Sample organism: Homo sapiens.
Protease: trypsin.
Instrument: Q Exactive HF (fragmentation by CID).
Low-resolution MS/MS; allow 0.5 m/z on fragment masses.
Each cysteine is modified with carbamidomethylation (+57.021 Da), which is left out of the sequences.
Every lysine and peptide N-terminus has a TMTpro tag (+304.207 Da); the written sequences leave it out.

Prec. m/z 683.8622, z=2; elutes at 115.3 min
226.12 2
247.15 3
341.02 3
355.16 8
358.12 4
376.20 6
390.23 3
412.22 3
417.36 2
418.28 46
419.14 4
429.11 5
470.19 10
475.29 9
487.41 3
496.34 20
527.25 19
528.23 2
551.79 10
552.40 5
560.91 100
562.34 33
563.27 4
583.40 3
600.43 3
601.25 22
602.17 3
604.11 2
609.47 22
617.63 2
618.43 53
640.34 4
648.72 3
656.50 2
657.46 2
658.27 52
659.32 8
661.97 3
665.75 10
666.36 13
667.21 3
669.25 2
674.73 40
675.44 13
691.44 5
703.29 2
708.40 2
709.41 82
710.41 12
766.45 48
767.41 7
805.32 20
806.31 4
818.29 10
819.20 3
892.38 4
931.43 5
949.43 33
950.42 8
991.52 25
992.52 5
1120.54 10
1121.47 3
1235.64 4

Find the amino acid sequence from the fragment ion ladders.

With a charge of 2+, the precursor at m/z 683.8622 amounts to 1365.710 Da as a neutral molecule.

y ladder, read from the C-terminal end, beginning with water plus a proton (19.018):
y2 247.15: +228.13 = maybe D + L/I, or E + V, or M + P, or N + N; order not shown
y3 376.20: +129.05 = E
y5 601.25: +225.05 = maybe P + Q; order not shown
y6 658.27: +57.02 = G
y7 805.32: +147.05 = F
y8 892.38: +87.06 = S
y9 949.43: +57.05 = G
Gap from the last y ion to MH+: 417.29 = L/I with the terminal +304.21

The b ions, taken from the N-terminus, build up from a proton (1.007):
b1 418.28: +417.27 = L/I with the terminal +304.21
b2 475.29: +57.01 = G
b3 562.34: +87.05 = S
b4 709.41: +147.07 = F
b5 766.45: +57.04 = G
b7 991.52: +225.07 = maybe P + Q; order not shown
b8 1120.54: +129.02 = E
b9 1235.64: +115.10 = D
Last b ion to MH+ minus water: 113.07 = L/I

These singly charged ions give only part of the sequence: LGSFG[225.07 Da]EDL. Read L as L or I.

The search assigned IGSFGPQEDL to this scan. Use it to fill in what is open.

The gap of 225.07 is PQ, calculated 225.111.
The peptide's calculated mass is 1365.710 Da.

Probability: 0.99
Peak labels:
247.15: y2
358.12: y3-H2O
376.20: y3
390.23: a1
418.28: b1
419.14: b1+i
475.29: b2
562.34: b3
563.27: b3+i
601.25: y5
602.17: y5+i
640.34: y6-H2O
658.27: y6
659.32: y6+i
674.73: prec-H2O(2+)
691.44: b4-H2O
709.41: b4
710.41: b4+i
766.45: b5
767.41: b5+i
805.32: y7
806.31: y7+i
892.38: y8
931.43: y9-H2O
949.43: y9
950.42: y9+i
991.52: b7
992.52: b7+i
1120.54: b8
1121.47: b8+i
1235.64: b9